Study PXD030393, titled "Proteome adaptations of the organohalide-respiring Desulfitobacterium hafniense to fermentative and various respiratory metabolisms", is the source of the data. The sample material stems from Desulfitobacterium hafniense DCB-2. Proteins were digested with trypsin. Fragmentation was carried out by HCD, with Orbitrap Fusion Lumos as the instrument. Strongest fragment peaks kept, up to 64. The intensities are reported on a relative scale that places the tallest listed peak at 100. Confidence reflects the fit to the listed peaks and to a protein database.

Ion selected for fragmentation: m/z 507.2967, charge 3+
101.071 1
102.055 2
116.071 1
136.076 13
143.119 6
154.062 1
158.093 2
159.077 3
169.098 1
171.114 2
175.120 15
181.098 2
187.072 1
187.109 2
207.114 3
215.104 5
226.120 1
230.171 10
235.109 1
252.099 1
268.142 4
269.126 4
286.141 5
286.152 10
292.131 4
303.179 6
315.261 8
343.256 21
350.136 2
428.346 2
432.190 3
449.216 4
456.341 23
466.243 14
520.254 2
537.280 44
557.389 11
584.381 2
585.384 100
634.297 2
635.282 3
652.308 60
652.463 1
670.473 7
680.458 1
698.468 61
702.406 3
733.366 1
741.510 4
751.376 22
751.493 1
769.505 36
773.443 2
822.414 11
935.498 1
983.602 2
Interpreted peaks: 175.120 y1 | 303.179 y2 | 466.243 y3 | 537.280 y4 | 652.308 y5 | 751.376 y6 | 822.414 y7 | 935.498 y8 | 343.256 b1 | 456.341 b2 | 585.384 b3 | 698.468 b4 | 769.505 b5 | 983.602 b7 | 158.093 y1-NH3 | 286.152 y2-NH3 | 449.216 y3-NH3 | 520.254 y4-NH3 | 634.297 y5-H2O | 635.282 y5-NH3 | 733.366 y6-H2O | 680.458 b4-H2O | 751.493 b5-H2O | 315.261 a1 | 428.346 a2 | 557.389 a3 | 670.473 a4 | 741.510 a5 | 143.119 internal AV-CO | 159.077 internal DA-CO | 171.114 internal AV | 187.072 internal DA | 187.109 internal VD-CO | 207.114 internal AY-CO | 215.104 internal VD | 235.109 internal AY | 286.141 internal AVD | 292.131 internal YQ | 350.136 internal DAY | 101.071 Imm-Q | 102.055 Imm-E | 136.076 Imm-Y | 230.171 intact tag
Sequence: (+229.16)-ILELAVDAYQR (confident, 99%)
Elemental formula: C66[13C]4H115N16[15N]O20 | Theoretical neutral mass: 1518.8609 Da | Matched intensity: 95% | Backbone bonds with an ion: 10 of 10 | Species: Desulfitobacterium hafniense